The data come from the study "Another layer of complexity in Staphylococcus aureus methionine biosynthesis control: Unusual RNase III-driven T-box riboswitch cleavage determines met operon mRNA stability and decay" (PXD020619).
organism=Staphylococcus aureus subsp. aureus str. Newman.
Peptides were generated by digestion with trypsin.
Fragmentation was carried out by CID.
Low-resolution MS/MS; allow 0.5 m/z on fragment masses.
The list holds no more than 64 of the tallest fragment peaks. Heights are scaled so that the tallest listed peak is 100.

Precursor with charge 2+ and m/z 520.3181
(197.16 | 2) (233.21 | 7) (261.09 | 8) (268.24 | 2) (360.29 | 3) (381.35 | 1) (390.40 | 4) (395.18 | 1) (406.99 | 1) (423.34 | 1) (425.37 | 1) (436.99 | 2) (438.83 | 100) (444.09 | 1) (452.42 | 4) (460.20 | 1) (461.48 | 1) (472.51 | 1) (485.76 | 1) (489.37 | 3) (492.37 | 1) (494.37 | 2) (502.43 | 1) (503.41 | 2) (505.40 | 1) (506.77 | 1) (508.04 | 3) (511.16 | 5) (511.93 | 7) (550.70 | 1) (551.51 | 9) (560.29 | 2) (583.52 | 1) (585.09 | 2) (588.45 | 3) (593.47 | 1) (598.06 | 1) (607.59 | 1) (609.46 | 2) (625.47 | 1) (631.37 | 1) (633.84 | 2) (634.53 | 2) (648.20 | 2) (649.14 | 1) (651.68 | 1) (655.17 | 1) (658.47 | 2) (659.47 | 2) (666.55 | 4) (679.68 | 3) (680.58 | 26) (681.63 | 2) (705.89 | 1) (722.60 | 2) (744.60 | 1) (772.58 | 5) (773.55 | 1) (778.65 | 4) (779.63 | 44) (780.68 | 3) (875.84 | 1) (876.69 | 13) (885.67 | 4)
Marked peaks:
  233.21 a2
  261.09 b2
  360.29 b3
  390.40 y7^2
  438.83 y8^2
  452.42 y4
  489.37 b4
  551.51 y5
  588.45 b5
  680.58 y6
  681.63 y6+i
  772.58 b7
  773.55 b7+i
  779.63 y7
  780.68 y7+i
  876.69 y8
  885.67 b8
Call: YPVEVAILK[Label:13C(6)15N(2)]
Reliability: very strong, 99%
Mods: a heavy SILAC label on K9; Error: +1.1 ppm; Backbone bonds with an ion: 7 of 8; From protein: Uncharacterized protein (NWMN_1354, A0A0H3KCS1); Protein's organism: Staphylococcus aureus; Observed mass: 1038.622 Da